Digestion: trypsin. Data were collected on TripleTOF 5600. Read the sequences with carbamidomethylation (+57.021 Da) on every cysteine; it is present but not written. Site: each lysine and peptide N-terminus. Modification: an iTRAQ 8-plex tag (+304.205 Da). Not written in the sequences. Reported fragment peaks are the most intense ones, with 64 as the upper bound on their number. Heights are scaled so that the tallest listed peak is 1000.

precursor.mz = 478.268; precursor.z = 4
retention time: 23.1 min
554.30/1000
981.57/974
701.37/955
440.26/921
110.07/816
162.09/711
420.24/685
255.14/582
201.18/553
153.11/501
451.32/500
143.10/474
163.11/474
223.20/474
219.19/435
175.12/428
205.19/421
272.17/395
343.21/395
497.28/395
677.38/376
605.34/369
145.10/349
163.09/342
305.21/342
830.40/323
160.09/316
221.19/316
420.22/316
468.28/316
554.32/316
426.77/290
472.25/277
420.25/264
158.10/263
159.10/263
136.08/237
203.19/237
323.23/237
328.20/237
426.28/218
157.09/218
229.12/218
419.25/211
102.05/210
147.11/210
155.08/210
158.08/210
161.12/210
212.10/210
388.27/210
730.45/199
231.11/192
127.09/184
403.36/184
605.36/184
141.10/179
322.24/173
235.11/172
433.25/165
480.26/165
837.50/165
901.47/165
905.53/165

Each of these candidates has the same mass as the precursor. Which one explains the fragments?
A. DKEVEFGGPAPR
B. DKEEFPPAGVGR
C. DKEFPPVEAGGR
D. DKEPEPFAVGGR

DKEVEFGGPAPR, option A.

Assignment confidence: almost certain, 99%
Ion assignments: 175.12 -> y1 | 272.17 -> y2 | 343.21 -> y3 | 440.26 -> y4 | 497.28 -> y5 | 554.30 -> y6 | 701.37 -> y7 | 830.40 -> y8 | 420.24 -> b1 | 426.77 -> b2++ | 981.57 -> b3 | 605.34 -> b5++ | 255.14 -> y2-NH3 | 480.26 -> y5-NH3 | 212.10 -> GGP internal | 305.21 -> intact tag